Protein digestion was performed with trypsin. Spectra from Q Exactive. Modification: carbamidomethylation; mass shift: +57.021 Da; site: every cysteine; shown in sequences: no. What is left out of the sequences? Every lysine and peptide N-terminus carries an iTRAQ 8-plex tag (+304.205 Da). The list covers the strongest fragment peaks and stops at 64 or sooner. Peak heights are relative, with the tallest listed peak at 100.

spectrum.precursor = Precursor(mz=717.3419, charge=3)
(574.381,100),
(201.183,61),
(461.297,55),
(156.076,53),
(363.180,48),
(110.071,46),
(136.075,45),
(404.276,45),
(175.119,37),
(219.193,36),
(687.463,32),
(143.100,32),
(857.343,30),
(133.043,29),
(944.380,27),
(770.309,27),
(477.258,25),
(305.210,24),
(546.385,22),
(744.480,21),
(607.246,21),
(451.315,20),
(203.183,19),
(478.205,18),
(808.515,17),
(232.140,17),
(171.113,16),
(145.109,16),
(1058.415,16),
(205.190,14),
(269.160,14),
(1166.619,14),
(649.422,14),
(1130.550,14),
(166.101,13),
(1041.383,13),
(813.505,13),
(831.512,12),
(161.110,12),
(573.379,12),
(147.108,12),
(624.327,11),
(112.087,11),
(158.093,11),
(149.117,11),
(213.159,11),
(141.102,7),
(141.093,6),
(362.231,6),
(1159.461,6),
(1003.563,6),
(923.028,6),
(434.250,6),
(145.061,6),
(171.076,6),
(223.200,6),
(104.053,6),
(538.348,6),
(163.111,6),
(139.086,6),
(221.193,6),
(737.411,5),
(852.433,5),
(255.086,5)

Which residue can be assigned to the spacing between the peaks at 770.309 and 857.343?
Measured gap 87.034 versus residue mass 87.032: a match to serine (S).

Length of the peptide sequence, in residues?
The peptide is 17 residues long.

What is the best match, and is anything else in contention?
VGLIGSCTNSSYEDMGR (secure, 99%)

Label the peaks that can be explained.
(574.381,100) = b3,
(201.183,61) = ?,
(461.297,55) = b2,
(156.076,53) = ?,
(363.180,48) = y3,
(110.071,46) = ?,
(136.075,45) = imm(Y),
(404.276,45) = b1,
(175.119,37) = y1,
(219.193,36) = ?,
(687.463,32) = b4,
(143.100,32) = ?,
(857.343,30) = y7,
(133.043,29) = imm(C(cam)),
(944.380,27) = y8,
(770.309,27) = y6,
(477.258,25) = ?,
(305.210,24) = cleaved tag,
(546.385,22) = a3,
(744.480,21) = b5,
(607.246,21) = y5,
(451.315,20) = ?,
(203.183,19) = ?,
(478.205,18) = y4,
(808.515,17) = ?,
(232.140,17) = y2,
(171.113,16) = internal GL,
(145.109,16) = ?,
(1058.415,16) = y9,
(205.190,14) = ?,
(269.160,14) = ?,
(1166.619,14) = ?,
(649.422,14) = ?,
(1130.550,14) = ?,
(166.101,13) = ?,
(1041.383,13) = y9-NH3,
(813.505,13) = b6-H2O,
(831.512,12) = b6,
(161.110,12) = ?,
(573.379,12) = ?,
(147.108,12) = ?,
(624.327,11) = ?,
(112.087,11) = imm(R-NH3),
(158.093,11) = y1-NH3,
(149.117,11) = ?,
(213.159,11) = ?,
(141.102,7) = ?,
(141.093,6) = ?,
(362.231,6) = ?,
(1159.461,6) = y10,
(1003.563,6) = ?,
(923.028,6) = ?,
(434.250,6) = ?,
(145.061,6) = internal GS,
(171.076,6) = ?,
(223.200,6) = ?,
(104.053,6) = imm(M),
(538.348,6) = ?,
(163.111,6) = ?,
(139.086,6) = ?,
(221.193,6) = ?,
(737.411,5) = ?,
(852.433,5) = ?,
(255.086,5) = ?